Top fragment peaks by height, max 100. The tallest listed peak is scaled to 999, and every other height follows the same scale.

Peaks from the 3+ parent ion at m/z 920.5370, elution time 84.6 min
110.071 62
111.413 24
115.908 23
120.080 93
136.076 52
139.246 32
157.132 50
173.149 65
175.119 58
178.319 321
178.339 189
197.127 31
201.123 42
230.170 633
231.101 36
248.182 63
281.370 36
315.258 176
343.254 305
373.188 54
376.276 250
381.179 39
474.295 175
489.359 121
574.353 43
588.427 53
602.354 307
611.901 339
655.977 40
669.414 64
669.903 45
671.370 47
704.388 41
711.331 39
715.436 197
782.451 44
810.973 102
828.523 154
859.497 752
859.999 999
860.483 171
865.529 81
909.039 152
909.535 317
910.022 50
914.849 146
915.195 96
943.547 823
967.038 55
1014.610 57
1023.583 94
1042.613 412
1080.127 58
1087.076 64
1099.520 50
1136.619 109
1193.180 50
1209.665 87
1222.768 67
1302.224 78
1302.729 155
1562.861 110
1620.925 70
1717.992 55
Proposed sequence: [TMT6plex]-IMQLLDVPPGEDK[TMT6plex]GGYVIK[TMT6plex]
Estimated confidence: 99%
Other candidates: -
Molecular formula: C118[13C]12H214N25[15N]3O34S
Monoisotopic mass: 2758.5912 Da
Explained intensity: 70%
Backbone bonds with an ion: 14 of 18
Protein match: Phenylalanine--tRNA ligase beta subunit (FARSB, Q9NSD9)
Location: 518-536
Protein's organism: Homo sapiens
Peak labels: 376.28 = y1 | 489.36 = y2 | 588.43 = y3 | 865.53 = y6 | 611.90 = y7++ | 669.41 = y8++ | 1620.93 = y11 | 810.97 = y11++ | 1717.99 = y12 | 859.50 = y12++ | 909.04 = y13++ | 343.25 = b1 | 474.30 = b2 | 602.35 = b3 | 715.44 = b4 | 828.52 = b5 | 943.55 = b6 | 1042.61 = b7 | 315.26 = a1 | 574.35 = a3 | 197.13 = internal VP | 373.19 = internal MQL | 381.18 = internal PPGE | 136.08 = immonium Y | 230.17 = cleaved tag | 860.00 = y12++ isotope | 909.54 = y13++ isotope

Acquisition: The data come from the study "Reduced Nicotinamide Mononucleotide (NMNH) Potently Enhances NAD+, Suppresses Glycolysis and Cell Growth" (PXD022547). The origin of the sample is Homo sapiens. Sample conditions: material: cultured cells. Digest: trypsin. Acquisition: HCD on Orbitrap Fusion Lumos.